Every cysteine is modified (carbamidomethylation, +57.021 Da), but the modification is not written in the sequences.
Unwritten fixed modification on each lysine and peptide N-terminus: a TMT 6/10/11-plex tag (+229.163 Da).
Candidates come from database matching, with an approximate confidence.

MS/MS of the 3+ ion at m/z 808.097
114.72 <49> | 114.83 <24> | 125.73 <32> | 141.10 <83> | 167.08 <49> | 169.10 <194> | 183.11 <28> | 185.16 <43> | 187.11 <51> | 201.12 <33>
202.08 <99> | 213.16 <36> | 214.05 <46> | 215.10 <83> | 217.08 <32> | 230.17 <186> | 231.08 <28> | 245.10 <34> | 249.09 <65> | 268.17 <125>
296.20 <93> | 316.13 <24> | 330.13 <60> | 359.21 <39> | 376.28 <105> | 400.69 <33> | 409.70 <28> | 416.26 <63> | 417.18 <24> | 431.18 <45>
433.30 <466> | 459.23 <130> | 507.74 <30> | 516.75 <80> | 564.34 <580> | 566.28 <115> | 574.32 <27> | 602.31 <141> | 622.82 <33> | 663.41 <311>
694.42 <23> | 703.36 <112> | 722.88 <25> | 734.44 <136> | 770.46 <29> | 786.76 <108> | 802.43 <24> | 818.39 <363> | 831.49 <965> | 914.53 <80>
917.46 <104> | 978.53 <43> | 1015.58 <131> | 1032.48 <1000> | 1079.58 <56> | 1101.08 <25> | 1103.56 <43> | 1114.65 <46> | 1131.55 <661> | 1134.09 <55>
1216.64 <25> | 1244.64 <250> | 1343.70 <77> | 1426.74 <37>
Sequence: EGWTDVDVIVTM(ox)PAVMGK
Reliability: 99%
Also possible: none in contention
PTMs: oxidation on M12
Formula: C102[13C]8H178N22[15N]2O32S2
Intensity explained: 88%
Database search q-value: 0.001
Precursor neutral mass: 2421.269 Da
Residues the ladder does not order: G2-W3
Fragment assignments:
  141.10 int. PA-CO
  169.10 int. PA
  183.11 int. VT-H2O
  185.16 int. VI-CO
  187.11 int. DV-CO
  201.12 int. VT
  213.16 int. VI
  215.10 int. DV
  217.08 int. TD
  230.17 tag ion
  231.08 int. TM(ox)-H2O
  245.10 int. M(ox)P
  249.09 int. TM(ox)
  268.17 int. PAV
  316.13 int. M(ox)PA
  330.13 int. DVD
  359.21 b1
  376.28 y1
  416.26 y6++
  417.18 int. TM(ox)PA
  431.18 int. TDVD
  433.30 y2
  564.34 y3
  574.32 a3
  602.31 b3
  663.41 y4
  703.36 b4
  734.44 y5
  786.76 precursor-CH4SO+++
  802.43 precursor-NH3+++
  818.39 b5
  831.49 y6
  914.53 y7-CH4SO
  917.46 b6
  978.53 y7
  1015.58 y8-CH4SO
  1032.48 b7
  1079.58 y8
  1103.56 a8
  1114.65 y9-CH4SO
  1131.55 b8
  1216.64 a9
  1244.64 b9
  1343.70 b10
  1426.74 b11-H2O

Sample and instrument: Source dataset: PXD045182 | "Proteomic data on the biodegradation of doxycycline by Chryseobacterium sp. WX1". Origin (species): Chryseobacterium sp. P567. The proteins had been digested by trypsin. For these measurements the instrument was Orbitrap Exploris 480 and fragmentation was done by HCD.